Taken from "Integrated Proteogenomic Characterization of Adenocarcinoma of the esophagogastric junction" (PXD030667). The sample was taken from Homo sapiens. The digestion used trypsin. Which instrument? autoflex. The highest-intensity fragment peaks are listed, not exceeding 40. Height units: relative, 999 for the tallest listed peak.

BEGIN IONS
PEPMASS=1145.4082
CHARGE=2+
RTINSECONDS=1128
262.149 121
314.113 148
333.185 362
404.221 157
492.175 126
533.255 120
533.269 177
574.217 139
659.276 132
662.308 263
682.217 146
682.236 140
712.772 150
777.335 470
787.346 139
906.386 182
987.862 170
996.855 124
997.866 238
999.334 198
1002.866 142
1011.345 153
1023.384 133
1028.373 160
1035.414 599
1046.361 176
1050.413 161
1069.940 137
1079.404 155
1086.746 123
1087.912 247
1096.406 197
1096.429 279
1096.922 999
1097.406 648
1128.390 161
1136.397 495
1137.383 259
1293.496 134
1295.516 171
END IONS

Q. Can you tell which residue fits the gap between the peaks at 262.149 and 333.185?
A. The residue mass of alanine (A) is 71.037, which matches the gap of 71.036.

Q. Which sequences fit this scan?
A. AQEEDS(ph)QEEEEEDEEAASR - very strong, 99%

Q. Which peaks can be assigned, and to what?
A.
- y_2, 262.149
- y_3, 333.185
- y_4, 404.221
- y_5, 533.269
- y_10-NH3++, 574.217
- y_6, 662.308
- y_7, 777.335
- y_8, 906.386
- y_17-H3PO4++, 996.855
- b_9-H3PO4, 1028.373
- y_9, 1035.414
- precursor-H3PO4++, 1096.429
- precursor-H2O++, 1136.397
- y_11, 1293.496

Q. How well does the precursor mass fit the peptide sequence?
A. Calculated m/z 1145.4112 implies an error of -2.6 ppm.